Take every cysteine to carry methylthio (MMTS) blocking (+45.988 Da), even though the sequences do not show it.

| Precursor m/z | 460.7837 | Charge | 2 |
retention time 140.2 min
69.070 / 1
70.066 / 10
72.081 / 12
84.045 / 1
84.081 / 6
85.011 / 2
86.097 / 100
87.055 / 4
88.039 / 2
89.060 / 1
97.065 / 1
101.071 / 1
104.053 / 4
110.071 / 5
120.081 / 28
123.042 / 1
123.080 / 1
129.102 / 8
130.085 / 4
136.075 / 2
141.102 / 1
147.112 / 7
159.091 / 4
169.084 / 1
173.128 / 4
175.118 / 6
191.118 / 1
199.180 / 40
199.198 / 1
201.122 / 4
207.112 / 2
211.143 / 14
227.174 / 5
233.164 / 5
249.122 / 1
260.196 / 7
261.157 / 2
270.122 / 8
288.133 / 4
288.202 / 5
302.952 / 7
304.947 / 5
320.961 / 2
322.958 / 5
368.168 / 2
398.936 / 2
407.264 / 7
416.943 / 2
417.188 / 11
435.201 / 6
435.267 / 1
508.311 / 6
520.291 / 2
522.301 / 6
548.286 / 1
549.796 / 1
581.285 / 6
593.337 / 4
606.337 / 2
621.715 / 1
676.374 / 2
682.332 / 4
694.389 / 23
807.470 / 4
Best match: LIWTFIK
Est. probability: 99%
PTMs: none; Calculated monoisotopic mass: 919.5531 Da; Matched intensity: 67%; Backbone bonds with an ion: 6 of 6; Protein: tRNA (guanosine(18)-2'-O)-methyltransferase (TRM3, Q07527); Position in protein: 224-230; Residues the ladder does not order: none
Peaks accounted for: 147.11 y(1); 260.20 y(2); 407.26 y(3); 508.31 y(4); 694.39 y(5); 807.47 y(6); 227.17 b(2); 129.10 y(1)-H2O; 130.09 y(1)-NH3; 676.37 y(5)-H2O; 199.18 a(2); 233.16 int. FI-CO; 249.12 int. TF; 261.16 int. FI; 270.12 int. WT-H2O; 288.13 int. WT; 417.19 int. WTF-H2O; 435.20 int. WTF; 548.29 int. IWTF; 84.08 imm. K-NH3; 86.10 imm. L/I; 120.08 imm. F; 159.09 imm. W

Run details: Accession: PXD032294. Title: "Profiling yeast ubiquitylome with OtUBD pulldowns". The sample comes from Saccharomyces cerevisiae. Proteolytic enzyme: trypsin. The mass spectrometer was Q Exactive.